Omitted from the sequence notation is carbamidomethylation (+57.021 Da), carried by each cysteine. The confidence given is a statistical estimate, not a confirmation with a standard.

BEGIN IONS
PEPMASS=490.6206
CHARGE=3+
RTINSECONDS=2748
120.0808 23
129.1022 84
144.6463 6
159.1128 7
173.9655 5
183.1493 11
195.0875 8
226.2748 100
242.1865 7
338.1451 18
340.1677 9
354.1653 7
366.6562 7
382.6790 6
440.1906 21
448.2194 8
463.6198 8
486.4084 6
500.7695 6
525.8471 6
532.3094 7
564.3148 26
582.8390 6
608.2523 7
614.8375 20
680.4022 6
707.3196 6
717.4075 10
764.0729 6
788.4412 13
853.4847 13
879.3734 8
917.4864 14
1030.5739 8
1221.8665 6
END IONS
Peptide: LKTPLEALRPGM[Oxidation]K - 99%
Modified residues: oxidation on M12
Chemical formula: C65H116N18O18S
Theoretical neutral mass: 1468.8436 Da
Matched intensity: 41%
Cleavages seen: 7 of 12
Protein match: Ribosomal protein S1 homologue (S1, Q70DX8)
Location: 178-190
Species: Chlamydomonas reinhardtii
Neutral mass: 1468.840 Da
Fragment annotation: y4 at 448.2194, y6 +LR at 717.4075, y7 +A at 788.4412, y8 +E at 917.4864, y9 +L at 1030.5739, y10 2+ +P at 564.3148, y11 2+ +T at 614.8375, b2 +LK at 242.1865, y1-H2O at 129.1022, y8-CH4SO at 853.4847, y11-CH4SO 2+ at 582.8390

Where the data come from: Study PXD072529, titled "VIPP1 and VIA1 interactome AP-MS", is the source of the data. Species listed for the study: Synechocystis sp. PCC 6803 and Chlamydomonas reinhardtii. Recorded for this sample: extract: co-immunoprecipitation eluate, in-gel trypsin digest. Cleaved with trypsin. Note that fragmentation was by HCD.